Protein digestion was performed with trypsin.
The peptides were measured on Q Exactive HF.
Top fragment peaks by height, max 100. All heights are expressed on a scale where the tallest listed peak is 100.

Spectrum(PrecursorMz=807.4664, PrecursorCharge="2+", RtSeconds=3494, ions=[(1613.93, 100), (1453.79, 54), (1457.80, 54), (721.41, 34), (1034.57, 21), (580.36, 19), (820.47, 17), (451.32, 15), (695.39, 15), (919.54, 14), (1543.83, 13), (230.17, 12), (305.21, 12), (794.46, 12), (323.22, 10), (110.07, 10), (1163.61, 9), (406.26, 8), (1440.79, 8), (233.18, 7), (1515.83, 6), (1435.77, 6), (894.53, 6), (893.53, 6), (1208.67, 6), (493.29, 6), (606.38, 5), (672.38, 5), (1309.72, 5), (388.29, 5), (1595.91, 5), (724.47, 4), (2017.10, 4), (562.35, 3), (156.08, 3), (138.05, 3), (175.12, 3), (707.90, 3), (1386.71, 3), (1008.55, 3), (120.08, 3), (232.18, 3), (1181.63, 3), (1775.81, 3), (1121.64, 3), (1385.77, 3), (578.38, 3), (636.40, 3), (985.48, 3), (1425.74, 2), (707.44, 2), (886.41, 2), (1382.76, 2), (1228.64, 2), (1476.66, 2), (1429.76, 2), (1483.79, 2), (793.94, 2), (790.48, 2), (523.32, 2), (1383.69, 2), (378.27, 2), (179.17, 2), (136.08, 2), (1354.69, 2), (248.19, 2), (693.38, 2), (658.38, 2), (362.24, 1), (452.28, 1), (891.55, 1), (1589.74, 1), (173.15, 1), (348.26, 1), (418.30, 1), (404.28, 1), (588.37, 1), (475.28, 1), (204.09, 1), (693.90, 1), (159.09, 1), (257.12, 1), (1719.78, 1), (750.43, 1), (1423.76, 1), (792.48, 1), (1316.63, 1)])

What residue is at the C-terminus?
Lysine, i.e. K.

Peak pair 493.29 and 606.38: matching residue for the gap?
The distance between the peaks is 113.09, which fits the residue mass of leucine or isoleucine (L/I), 113.08.

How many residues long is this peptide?
9 residues in total.

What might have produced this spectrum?
[TMTpro]-TSLDVVDEK[TMTpro]
Assignment confidence: 0.99

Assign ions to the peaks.
1613.93 p | 721.41 b4 | 1034.57 b7 | 580.36 y2 | 820.47 b5 | 451.32 y1 | 695.39 y3 | 919.54 b6 | 305.21 whole tag | 794.46 y4 | 1163.61 b8 | 406.26 b1 | 894.53 y5 iso1 | 893.53 y5 | 1208.67 y8 | 493.29 b2 | 606.38 b3 | 562.35 y2-H2O | 1008.55 y6 | 1121.64 y7 | 578.38 a3 | 378.27 a1 | 891.55 a6 | 588.37 b3-H2O | 475.28 b2-H2O | 792.48 a5

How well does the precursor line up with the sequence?
The m/z should be 807.4657 in theory, so the error is +0.8 ppm.

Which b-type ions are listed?
b1, b2, b3, b4, b5, b6, b7 and b8.

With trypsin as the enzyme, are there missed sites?
None were missed.

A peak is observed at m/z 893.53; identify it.
The ion observed at m/z 893.53 is y5. It represents the last 5 residues (VVDEK), charge 1+.